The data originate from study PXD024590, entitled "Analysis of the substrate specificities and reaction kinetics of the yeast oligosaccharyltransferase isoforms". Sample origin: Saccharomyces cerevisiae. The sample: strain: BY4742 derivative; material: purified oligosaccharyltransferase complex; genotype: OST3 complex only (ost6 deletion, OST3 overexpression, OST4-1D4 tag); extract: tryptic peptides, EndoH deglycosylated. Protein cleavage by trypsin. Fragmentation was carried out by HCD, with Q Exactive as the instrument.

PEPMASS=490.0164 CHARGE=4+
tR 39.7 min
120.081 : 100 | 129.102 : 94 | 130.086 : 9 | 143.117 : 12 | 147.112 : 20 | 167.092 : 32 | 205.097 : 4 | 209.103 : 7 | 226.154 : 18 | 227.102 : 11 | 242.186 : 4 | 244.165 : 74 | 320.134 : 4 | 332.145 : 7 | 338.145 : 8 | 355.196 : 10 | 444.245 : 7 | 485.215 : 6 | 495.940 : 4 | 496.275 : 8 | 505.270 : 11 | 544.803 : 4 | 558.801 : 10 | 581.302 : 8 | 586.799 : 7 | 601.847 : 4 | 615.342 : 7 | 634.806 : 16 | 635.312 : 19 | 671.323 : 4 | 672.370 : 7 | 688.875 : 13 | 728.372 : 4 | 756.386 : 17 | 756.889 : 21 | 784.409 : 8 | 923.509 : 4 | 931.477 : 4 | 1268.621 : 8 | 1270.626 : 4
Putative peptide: FGIKPEIH(cam)HIFHAEPK (confidence 35%) or FGIKPEIHH(cam)IFHAEPK (confidence 35%) or something else (confidence 30%)
Neutral mass: 1956.036 Da
Annotated peaks for the leading candidate: [(120.081, "F immonium"), (129.102, "y1-H2O"), (130.086, "y1-NH3"), (147.112, "y1"), (205.097, "b2"), (209.103, "internal HA"), (226.154, "y2-H2O"), (227.102, "internal PE"), (242.186, "internal IK"), (244.165, "y2"), (320.134, "internal HAE-H2O"), (332.145, "internal H(cam)H"), (338.145, "internal HAE"), (355.196, "y3-H2O"), (444.245, "y4"), (485.215, "internal FHAE"), (505.270, "b12³⁺"), (558.801, "b9²⁺"), (581.302, "y5"), (586.799, "y9²⁺"), (615.342, "b10²⁺"), (671.323, "internal PEIH(cam)H"), (672.370, "b6"), (688.875, "b11²⁺"), (728.372, "y6"), (756.386, "y12²⁺"), (756.889, "y12²⁺ M+1"), (784.409, "b13-NH3²⁺")]